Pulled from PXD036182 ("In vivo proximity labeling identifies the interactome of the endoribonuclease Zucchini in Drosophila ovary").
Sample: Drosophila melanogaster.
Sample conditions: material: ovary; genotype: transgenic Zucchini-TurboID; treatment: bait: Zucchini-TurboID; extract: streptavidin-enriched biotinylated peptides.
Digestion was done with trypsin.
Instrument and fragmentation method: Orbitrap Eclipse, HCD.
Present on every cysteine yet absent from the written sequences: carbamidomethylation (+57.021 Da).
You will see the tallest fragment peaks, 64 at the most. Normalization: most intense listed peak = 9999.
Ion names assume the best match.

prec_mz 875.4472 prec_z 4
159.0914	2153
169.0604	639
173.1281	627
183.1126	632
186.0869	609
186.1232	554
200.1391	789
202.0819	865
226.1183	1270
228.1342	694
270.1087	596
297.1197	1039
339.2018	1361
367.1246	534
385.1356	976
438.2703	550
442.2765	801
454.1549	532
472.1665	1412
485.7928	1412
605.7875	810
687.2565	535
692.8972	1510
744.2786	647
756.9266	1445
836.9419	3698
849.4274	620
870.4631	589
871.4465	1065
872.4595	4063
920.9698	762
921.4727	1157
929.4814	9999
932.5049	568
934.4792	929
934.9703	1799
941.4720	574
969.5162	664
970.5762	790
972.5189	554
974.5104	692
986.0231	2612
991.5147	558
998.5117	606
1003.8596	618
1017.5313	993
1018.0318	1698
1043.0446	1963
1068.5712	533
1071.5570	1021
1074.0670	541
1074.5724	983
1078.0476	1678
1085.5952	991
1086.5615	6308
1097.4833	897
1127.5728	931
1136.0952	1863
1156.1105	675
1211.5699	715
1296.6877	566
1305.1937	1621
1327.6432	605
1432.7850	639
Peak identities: 442.28 [y4+], 970.58 [y9+], 485.79 [y9++], 1085.60 [y10+ +D], 692.90 [y13++ +SIV], 756.93 [y14++ +Q], 836.94 [y15++ +C], 872.46 [y16++ +A], 929.48 [y17++ +N], 986.02 [y18++ +I], 1043.04 [y19++ +N], 1086.56 [y20++ +S], 1136.10 [y21++ +V], 1305.19 [y24++ +PQL], 870.46 [y24+++], 1003.86 [y28+++], 1327.64 [b13+], 1068.57 [y10-NH3+], 920.97 [y17-NH3++], 1078.05 [y20-NH3++], 1127.57 [y21-NH3++], 1296.69 [y24-NH3++], 169.06 [b2-H2O+], 270.11 [b3-H2O+], 385.14 [b4-H2O+], 472.17 [b5-H2O+], 687.26 [b7-H2O+], 744.28 [b8-H2O+], 1097.48 [b11-H2O+], 605.79 [b12-H2O++], 186.09 [internal QG], 186.12 [internal GK], 200.14 [internal NI-CO], 202.08 [internal SN], 226.12 [internal PQ], 228.13 [internal NI], 339.20 [internal PQL], 438.27 [internal PQLV], 921.47 [y17-NH3++ isotope]
Plausible peptides:
#1 EGTDSSQGKPQLVSNINACQSIVDAVRTTLGPR (prob. 0.90)
Modifications: only the fixed ones
Calculated mass: 3497.7533 Da
Matched intensity: 74%
Backbone bonds with an ion: 14 of 32
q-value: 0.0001
Observed mass: 3497.760 Da